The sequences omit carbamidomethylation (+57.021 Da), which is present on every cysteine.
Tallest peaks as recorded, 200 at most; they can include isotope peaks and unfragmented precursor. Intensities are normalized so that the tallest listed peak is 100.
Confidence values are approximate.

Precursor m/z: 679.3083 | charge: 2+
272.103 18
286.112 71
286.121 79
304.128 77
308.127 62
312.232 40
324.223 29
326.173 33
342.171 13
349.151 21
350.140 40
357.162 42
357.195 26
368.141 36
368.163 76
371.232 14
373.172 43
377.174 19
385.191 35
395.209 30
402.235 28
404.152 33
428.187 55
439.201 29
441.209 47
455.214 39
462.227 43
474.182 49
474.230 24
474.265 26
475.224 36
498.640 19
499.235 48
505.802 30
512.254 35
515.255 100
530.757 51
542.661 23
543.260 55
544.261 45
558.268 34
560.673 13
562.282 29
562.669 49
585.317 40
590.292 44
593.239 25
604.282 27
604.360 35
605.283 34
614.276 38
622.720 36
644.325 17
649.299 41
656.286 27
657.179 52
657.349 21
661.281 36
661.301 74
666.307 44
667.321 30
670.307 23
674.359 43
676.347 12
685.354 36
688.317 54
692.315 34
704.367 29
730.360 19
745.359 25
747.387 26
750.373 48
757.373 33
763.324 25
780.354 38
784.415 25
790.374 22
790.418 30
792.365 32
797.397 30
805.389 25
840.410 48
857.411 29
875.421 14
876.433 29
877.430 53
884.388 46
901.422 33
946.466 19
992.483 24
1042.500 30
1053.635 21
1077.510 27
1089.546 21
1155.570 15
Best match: MATVASMLANSFD
Conf.: 0.99
Modified residues: none
Formula: C57H92N14O20S2
Theoretical neutral mass: 1356.6054 Da
Explained intensity: 17%
Bonds covered: 7 of 12
Organism: Caulobacter vibrioides
Order taken from the database: M1-T3, V4-A5, S6-M7, F12-D13
Marked peaks:
- y3, 368.141
- y6, 666.307
- y8, 884.388
- b3, 304.128
- b5, 474.230
- b7, 692.315
- b8, 805.389
- b9, 876.433
- b11, 1077.510
- y3-H2O, 350.140
- b3-H2O, 286.121
- b4-H2O, 385.191
- b6-H2O, 543.260
- parent-H2O 2+, 670.307

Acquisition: Organism(s): Caulobacter vibrioides NA1000. The sample: strain: NA1000; medium: PYE. Enzyme used for proteolysis: trypsin. Instrument of acquisition: timsTOF Pro.